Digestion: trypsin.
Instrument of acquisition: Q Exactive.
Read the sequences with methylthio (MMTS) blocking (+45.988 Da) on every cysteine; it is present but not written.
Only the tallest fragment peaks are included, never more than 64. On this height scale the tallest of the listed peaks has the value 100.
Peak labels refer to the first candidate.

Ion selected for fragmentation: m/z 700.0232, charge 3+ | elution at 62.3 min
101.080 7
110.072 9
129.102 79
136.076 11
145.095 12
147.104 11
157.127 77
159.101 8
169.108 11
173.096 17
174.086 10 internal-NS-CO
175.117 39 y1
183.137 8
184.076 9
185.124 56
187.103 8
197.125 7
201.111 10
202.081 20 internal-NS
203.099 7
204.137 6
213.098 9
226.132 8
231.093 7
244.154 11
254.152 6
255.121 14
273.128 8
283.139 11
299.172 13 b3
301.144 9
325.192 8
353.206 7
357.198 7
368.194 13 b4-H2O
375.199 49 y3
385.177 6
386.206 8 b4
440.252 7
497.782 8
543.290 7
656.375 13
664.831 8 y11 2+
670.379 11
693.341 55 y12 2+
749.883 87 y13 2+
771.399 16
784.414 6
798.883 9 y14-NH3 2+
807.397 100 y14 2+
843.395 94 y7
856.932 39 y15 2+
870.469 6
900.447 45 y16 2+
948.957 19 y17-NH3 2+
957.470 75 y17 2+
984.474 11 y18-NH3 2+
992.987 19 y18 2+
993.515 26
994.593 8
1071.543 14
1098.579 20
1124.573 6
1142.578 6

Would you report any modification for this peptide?
Nope.

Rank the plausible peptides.
1) LANSVDLGTLRDPQQDAER | confident, 99%

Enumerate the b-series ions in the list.
b3 and b4.

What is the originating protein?
Cytochrome b-c1 complex subunit Rieske, mitochondrial (FES1, P37841), residues 177 to 195 (other genes whose proteins hold it: 3).